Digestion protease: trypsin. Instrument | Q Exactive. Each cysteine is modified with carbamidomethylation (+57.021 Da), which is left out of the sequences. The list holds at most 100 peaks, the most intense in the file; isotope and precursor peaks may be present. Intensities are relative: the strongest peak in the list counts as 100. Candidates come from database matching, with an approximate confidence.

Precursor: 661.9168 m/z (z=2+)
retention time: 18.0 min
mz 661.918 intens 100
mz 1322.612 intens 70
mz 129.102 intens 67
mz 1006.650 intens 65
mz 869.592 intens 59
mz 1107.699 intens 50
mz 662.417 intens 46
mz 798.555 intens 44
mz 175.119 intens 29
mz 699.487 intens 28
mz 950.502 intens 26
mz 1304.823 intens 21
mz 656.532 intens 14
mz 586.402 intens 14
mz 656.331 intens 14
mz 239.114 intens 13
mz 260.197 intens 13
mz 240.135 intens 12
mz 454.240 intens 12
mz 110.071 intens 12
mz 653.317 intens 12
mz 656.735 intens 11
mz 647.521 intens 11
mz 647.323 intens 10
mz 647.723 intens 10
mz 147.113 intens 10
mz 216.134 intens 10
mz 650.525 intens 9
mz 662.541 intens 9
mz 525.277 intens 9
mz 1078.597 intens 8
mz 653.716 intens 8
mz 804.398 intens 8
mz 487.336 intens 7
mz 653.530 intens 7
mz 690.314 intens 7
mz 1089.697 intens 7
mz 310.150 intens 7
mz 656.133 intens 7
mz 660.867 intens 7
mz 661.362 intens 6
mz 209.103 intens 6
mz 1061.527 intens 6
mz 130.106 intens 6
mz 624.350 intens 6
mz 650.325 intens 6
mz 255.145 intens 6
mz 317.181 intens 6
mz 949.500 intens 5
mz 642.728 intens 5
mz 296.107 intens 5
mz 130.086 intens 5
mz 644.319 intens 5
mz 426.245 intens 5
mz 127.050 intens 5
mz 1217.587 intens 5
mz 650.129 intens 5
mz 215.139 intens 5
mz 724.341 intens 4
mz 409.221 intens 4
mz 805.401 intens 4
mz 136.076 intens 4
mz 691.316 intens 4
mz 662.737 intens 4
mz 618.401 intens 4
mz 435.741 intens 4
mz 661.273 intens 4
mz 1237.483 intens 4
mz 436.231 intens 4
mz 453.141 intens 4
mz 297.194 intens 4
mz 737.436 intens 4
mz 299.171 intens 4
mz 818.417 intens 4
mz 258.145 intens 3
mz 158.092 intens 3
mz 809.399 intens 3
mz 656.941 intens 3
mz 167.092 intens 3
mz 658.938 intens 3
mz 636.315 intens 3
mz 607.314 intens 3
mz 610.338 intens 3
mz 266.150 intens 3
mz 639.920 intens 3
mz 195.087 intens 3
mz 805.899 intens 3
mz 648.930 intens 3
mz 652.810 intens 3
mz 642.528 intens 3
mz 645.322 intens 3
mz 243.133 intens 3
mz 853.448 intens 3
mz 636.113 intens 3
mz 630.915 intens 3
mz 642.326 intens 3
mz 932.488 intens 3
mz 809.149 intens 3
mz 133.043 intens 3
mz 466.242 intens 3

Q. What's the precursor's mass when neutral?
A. The neutral mass is 1321.819 Da, from (m/z − 1.00728) × 2.

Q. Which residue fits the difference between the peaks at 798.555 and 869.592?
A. They sit 71.037 apart, and that matches alanine (A) (residue mass 71.037).

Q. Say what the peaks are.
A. 175.119 y1, 487.336 y4, 586.402 y5, 699.487 y6, 798.555 y7, 869.592 y8, 1006.650 y9, 1107.699 y10, 618.401 y11²⁺, 216.134 b2, 317.181 b3, 454.240 b4, 525.277 b5, 624.350 b6, 737.436 b7, 158.092 y1-NH3, 1089.697 y10-H2O, 299.171 b3-H2O, 436.231 b4-H2O, 607.314 b6-NH3, 426.245 a4, 661.918 precursor²⁺, 209.103 HA internal, 239.114 TH internal, 310.150 THA internal, 409.221 THAV internal, 110.071 imm(H), 662.417 precursor²⁺ 13C

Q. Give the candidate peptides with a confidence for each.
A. SKTHAVLVALKR
Probability correct: 99%

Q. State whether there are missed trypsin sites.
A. 2 altogether: after K2 and K11.

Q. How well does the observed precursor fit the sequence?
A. The calculated value is m/z 661.9170, and the resulting error is -0.3 ppm.